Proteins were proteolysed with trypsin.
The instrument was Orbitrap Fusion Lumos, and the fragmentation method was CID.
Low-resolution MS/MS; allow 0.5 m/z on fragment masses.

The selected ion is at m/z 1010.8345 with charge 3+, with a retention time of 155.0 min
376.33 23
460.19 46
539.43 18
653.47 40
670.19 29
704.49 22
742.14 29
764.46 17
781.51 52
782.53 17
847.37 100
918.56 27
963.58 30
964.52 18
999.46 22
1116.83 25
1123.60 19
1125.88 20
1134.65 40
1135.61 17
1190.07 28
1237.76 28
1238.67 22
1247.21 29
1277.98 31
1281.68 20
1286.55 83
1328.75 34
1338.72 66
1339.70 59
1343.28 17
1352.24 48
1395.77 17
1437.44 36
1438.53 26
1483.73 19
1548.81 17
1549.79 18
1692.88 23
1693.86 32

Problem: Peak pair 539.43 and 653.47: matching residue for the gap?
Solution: Subtraction gives 114.04, which matches the residue mass of asparagine (N) (114.04).

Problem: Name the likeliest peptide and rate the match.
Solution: (+229.16)-VMPFSTAC(+57.02)NTPLSNFESHQNYK(+229.16) [99%]

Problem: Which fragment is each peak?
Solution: [(847.37, "y12++"), (1286.55, "y20++"), (1338.72, "b10"), (1339.70, "b10 isotope"), (781.51, "y4"), (460.19, "b2 or y5++"), (1134.65, "y7"), (653.47, "y3"), (963.58, "b7"), (742.14, "y10++"), (918.56, "y5"), (1116.83, "b18-H2O++"), (376.33, "y1"), (1692.88, "y12"), (704.49, "b4"), (1281.68, "y8"), (1125.88, "b18++"), (1123.60, "b8"), (1549.79, "b12 isotope"), (539.43, "y2"), (964.52, "b7 isotope"), (1548.81, "b12"), (764.46, "y4-NH3"), (1135.61, "y7 isotope"), (782.53, "y4 isotope"), (1395.77, "y9")]

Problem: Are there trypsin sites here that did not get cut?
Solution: None were missed.